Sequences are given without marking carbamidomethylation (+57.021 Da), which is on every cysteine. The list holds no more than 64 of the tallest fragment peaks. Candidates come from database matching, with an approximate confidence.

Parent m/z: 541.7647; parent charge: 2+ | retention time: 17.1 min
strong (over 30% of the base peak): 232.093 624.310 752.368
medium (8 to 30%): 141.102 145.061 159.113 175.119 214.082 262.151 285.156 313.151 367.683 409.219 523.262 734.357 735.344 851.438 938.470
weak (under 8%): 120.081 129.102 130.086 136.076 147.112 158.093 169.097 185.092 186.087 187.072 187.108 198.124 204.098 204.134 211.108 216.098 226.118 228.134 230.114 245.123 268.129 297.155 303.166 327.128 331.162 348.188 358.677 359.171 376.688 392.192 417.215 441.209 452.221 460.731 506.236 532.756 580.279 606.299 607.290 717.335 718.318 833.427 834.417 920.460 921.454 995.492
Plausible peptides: {"SGSVQTNFSR": "99%"}
PTMs: none | Elemental formula: C44H71N15O17 | Calculated mass: 1081.5152 Da | Precursor error: -0.4 ppm | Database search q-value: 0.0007 | Observed mass: 1081.515 Da
Peak assignments: {"y1": 175.119, "y2": 262.151, "y3": 409.219, "y4": 523.262, "y5": 624.310, "y6": 752.368, "y6++": 376.688, "y7": 851.438, "y8": 938.470, "y9": 995.492, "b2": 145.061, "b3": 232.093, "b4": 331.162, "y1-NH3": 158.093, "y2-NH3": 245.123, "y3-NH3": 392.192, "y4-NH3": 506.236, "y5-H2O": 606.299, "y6-H2O": 734.357, "y6-NH3": 735.344, "y6-H2O++": 367.683, "y7-H2O": 833.427, "y7-NH3": 834.417, "y7-H2O++": 417.215, "y8-H2O": 920.460, "y8-H2O++": 460.731, "b3-H2O": 214.082, "b4-H2O": 313.151, "b5-H2O": 441.209, "a3": 204.098, "a4": 303.166, "precursor-H2O++": 532.756, "int SV-CO": 159.113, "int SV-H2O": 169.097, "int SV": 187.108, "int TN": 216.098, "int VQ": 228.134, "int QT": 230.114, "immonium F": 120.081}

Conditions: Digestion of the proteins employed trypsin. Note that the data were acquired on Q Exactive HF with HCD fragmentation.